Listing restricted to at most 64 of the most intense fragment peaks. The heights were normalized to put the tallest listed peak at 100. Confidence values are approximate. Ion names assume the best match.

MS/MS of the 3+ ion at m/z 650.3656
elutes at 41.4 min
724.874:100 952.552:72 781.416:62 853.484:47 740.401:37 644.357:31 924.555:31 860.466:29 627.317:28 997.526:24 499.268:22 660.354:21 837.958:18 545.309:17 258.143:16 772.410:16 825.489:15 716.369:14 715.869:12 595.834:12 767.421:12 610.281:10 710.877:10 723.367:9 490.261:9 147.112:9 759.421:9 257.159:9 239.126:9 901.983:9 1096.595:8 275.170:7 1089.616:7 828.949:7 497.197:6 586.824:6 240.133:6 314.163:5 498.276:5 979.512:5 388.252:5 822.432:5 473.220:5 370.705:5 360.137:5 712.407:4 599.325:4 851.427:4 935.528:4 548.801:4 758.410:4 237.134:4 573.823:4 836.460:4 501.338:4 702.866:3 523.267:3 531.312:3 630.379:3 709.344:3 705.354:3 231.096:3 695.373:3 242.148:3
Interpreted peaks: 147.112 is y1, 275.170 is y2, 388.252 is y3, 501.338 is y4, 630.379 is y5, 759.421 is y6, 860.466 is y7, 997.526 is y8, 499.268 is y8 2+, 1096.595 is y9, 548.801 is y9 2+, 498.276 is b4, 627.317 is b5, 314.163 is b5 2+, 740.401 is b6, 370.705 is b6 2+, 853.484 is b7, 952.552 is b8, 1089.616 is b9, 545.309 is b9 2+, 595.834 is b10 2+, 660.354 is b11 2+, 724.874 is b12 2+, 781.416 is b13 2+, 837.958 is b14 2+, 901.983 is b15 2+, 257.159 is y2-H2O, 258.143 is y2-NH3, 979.512 is y8-H2O, 490.261 is y8-H2O 2+, 836.460 is b7-NH3, 935.528 is b8-NH3, 586.824 is b10-H2O 2+, 715.869 is b12-H2O 2+, 772.410 is b13-H2O 2+, 828.949 is b14-H2O 2+, 599.325 is a5, 712.407 is a6, 825.489 is a7, 924.555 is a8, 644.357 is p-H2O 3+, 231.096 is int(TE), 237.134 is int(VH), 242.148 is int(LQ), 360.137 is int(TEE), 473.220 is int(TEEL), 497.197 is int(HTEE), 716.369 is b12-H2O 2+ isotope
Call: RVNQELLVHTEELLQK
Estimated confidence: almost certain
Could also be: -
Modified residues: none
Calculated monoisotopic mass: 1948.0742 Da
Mass error: +0.4 ppm
Share of listed intensity explained: 90%
Bonds covered: 12 of 15
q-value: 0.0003
Source protein: Vacuolar-sorting protein BRO1 (BRO1, F4HXZ1)
Position in protein: 457-472
Protein's organism: Arabidopsis thaliana
Order taken from the database: R1-Q4

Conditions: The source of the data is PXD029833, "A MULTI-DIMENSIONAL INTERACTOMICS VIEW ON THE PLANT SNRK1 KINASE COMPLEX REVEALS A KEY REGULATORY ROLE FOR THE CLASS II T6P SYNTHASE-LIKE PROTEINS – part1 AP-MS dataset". Sample: Arabidopsis thaliana. The digest was prepared with trypsin.